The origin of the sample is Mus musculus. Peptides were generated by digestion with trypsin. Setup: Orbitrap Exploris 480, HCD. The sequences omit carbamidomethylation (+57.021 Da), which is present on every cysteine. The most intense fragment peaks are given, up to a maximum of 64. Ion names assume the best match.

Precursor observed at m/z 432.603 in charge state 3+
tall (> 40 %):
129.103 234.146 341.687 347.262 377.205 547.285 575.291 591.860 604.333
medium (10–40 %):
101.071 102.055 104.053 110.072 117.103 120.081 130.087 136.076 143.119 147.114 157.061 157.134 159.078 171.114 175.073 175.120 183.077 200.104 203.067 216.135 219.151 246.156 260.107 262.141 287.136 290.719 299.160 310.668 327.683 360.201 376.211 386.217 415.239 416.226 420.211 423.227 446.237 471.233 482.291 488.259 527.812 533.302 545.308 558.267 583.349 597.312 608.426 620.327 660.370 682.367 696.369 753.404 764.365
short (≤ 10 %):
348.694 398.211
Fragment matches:
101.071	Q immonium
175.120	y1
287.136	internal SQA
360.201	y3
471.233	y4-NH3
488.259	y4
527.812	y9²⁺
558.267	y5-NH3
575.291	y5
583.349	y10-NH3²⁺
591.860	y10²⁺
608.426	b5
Rank 1: IKRPLLSQANR, probability 99%
Modifications: none; Molecular formula: C56H102N20O15; Calculated monoisotopic mass: 1294.7834 Da; Intensity explained: 22%; Protein match: Actin-binding Rho-activating protein (Abra, Q8BUZ1)